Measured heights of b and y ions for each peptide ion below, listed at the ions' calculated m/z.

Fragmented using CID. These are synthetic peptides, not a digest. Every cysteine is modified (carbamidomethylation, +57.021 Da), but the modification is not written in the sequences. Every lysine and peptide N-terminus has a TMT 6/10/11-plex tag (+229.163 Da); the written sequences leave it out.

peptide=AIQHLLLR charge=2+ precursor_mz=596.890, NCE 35
* m/z 175.119 | int 140 | label y1
* m/z 288.203 | int 60 | label y2
* m/z 301.207 | int 310 | label b1
* m/z 326.219 | int 40 | label y5^2+
* m/z 340.208 | int 719 | label b4^2+
* m/z 396.750 | int 999 | label b5^2+
* m/z 401.287 | int 110 | label y3
* m/z 414.291 | int 260 | label b2
* m/z 446.790 | int 20 | label y7^2+
* m/z 453.292 | int 869 | label b6^2+
* m/z 509.834 | int 310 | label b7^2+
* m/z 514.371 | int 190 | label y4
* m/z 542.350 | int 460 | label b3
* m/z 651.430 | int 330 | label y5
* m/z 679.409 | int 360 | label b4
* m/z 779.489 | int 340 | label y6
* m/z 792.493 | int 330 | label b5
* m/z 892.573 | int 450 | label y7
* m/z 905.577 | int 390 | label b6
* m/z 1018.661 | int 450 | label b7

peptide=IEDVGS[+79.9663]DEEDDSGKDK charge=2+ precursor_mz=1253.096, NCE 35
* m/z 376.276 | int 200 | label y1
* m/z 472.297 | int 90 | label b2
* m/z 491.303 | int 30 | label y2
* m/z 587.324 | int 769 | label b3
* m/z 676.359 | int 10 | label y8^2+
* m/z 686.392 | int 140 | label b4
* m/z 740.880 | int 30 | label y9^2+
* m/z 743.414 | int 90 | label b5
* m/z 798.394 | int 20 | label y10^2+
* m/z 848.561 | int 50 | label y3
* m/z 881.893 | int 10 | label y11^2+
* m/z 905.582 | int 70 | label y4
* m/z 910.412 | int 40 | label b6
* m/z 959.938 | int 240 | label y13^2+
* m/z 992.614 | int 999 | label y5
* m/z 1007.948 | int 30 | label b14^2+
* m/z 1017.451 | int 50 | label y14^2+
* m/z 1025.439 | int 270 | label b7
* m/z 1065.462 | int 240 | label b15^2+
* m/z 1081.973 | int 20 | label y15^2+
* m/z 1107.641 | int 729 | label y6
* m/z 1154.482 | int 709 | label b8
* m/z 1222.668 | int 160 | label y7
* m/z 1283.524 | int 30 | label b9
* m/z 1351.711 | int 80 | label y8
* m/z 1398.551 | int 260 | label b10
* m/z 1480.753 | int 390 | label y9
* m/z 1513.578 | int 270 | label b11
* m/z 1595.780 | int 120 | label y10
* m/z 1762.778 | int 30 | label y11
* m/z 1819.800 | int 50 | label y12
* m/z 1918.868 | int 300 | label y13

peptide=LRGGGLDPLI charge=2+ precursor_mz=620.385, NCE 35
* m/z 342.239 | int 30 | label y3
* m/z 343.254 | int 10 | label b1
* m/z 449.769 | int 999 | label b7^2+
* m/z 457.266 | int 50 | label y4
* m/z 498.295 | int 50 | label b8^2+
* m/z 499.355 | int 20 | label b2
* m/z 554.837 | int 130 | label b9^2+
* m/z 897.515 | int 10 | label y9
* m/z 898.531 | int 100 | label b7

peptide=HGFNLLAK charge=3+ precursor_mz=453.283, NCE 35
* m/z 280.702 | int 30 | label y3^2+
* m/z 343.185 | int 250 | label b4^2+
* m/z 376.276 | int 180 | label y1
* m/z 394.266 | int 10 | label y5^2+
* m/z 399.727 | int 999 | label b5^2+
* m/z 491.787 | int 270 | label b7^2+
* m/z 560.397 | int 190 | label y3
* m/z 571.319 | int 20 | label b3
* m/z 673.481 | int 10 | label y4
* m/z 685.362 | int 40 | label b4
* m/z 798.446 | int 60 | label b5

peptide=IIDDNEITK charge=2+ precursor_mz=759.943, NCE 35
* m/z 343.254 | int 390 | label b1
* m/z 376.276 | int 230 | label y1
* m/z 456.338 | int 190 | label b2
* m/z 474.764 | int 20 | label y6^2+
* m/z 477.323 | int 340 | label y2
* m/z 571.365 | int 999 | label b3
* m/z 588.819 | int 20 | label y8^2+
* m/z 590.407 | int 350 | label y3
* m/z 686.392 | int 989 | label b4
* m/z 719.450 | int 110 | label y4
* m/z 800.435 | int 100 | label b5
* m/z 833.493 | int 929 | label y5
* m/z 929.478 | int 360 | label b6
* m/z 948.520 | int 899 | label y6
* m/z 1042.562 | int 230 | label b7
* m/z 1063.547 | int 360 | label y7
* m/z 1143.609 | int 90 | label b8
* m/z 1176.631 | int 509 | label y8

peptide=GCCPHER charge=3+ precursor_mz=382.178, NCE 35
* m/z 175.119 | int 200 | label y1
* m/z 221.114 | int 90 | label y3^2+
* m/z 269.640 | int 330 | label y4^2+
* m/z 287.192 | int 70 | label b1
* m/z 304.162 | int 999 | label y2
* m/z 349.656 | int 60 | label y5^2+
* m/z 421.186 | int 250 | label b5^2+
* m/z 429.671 | int 60 | label y6^2+
* m/z 441.220 | int 370 | label y3
* m/z 447.222 | int 310 | label b2
* m/z 485.707 | int 240 | label b6^2+
* m/z 538.273 | int 789 | label y4
* m/z 607.253 | int 300 | label b3
* m/z 698.304 | int 30 | label y5

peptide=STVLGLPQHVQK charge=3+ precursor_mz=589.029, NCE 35
* m/z 317.202 | int 20 | label b1
* m/z 370.734 | int 539 | label y4^2+
* m/z 376.276 | int 340 | label y1
* m/z 418.250 | int 30 | label b2
* m/z 434.764 | int 30 | label y5^2+
* m/z 483.290 | int 999 | label y6^2+
* m/z 504.334 | int 989 | label y2
* m/z 517.318 | int 60 | label b3
* m/z 539.832 | int 40 | label y7^2+
* m/z 568.343 | int 480 | label y8^2+
* m/z 581.843 | int 450 | label b9^2+
* m/z 603.403 | int 569 | label y3
* m/z 624.885 | int 30 | label y9^2+
* m/z 630.402 | int 110 | label b4
* m/z 631.377 | int 549 | label b10^2+
* m/z 674.419 | int 50 | label y10^2+
* m/z 687.424 | int 390 | label b5
* m/z 695.406 | int 190 | label b11^2+
* m/z 740.462 | int 260 | label y4
* m/z 800.508 | int 799 | label b6
* m/z 868.520 | int 30 | label y5
* m/z 965.573 | int 90 | label y6
* m/z 1025.619 | int 200 | label b8
* m/z 1162.678 | int 10 | label b9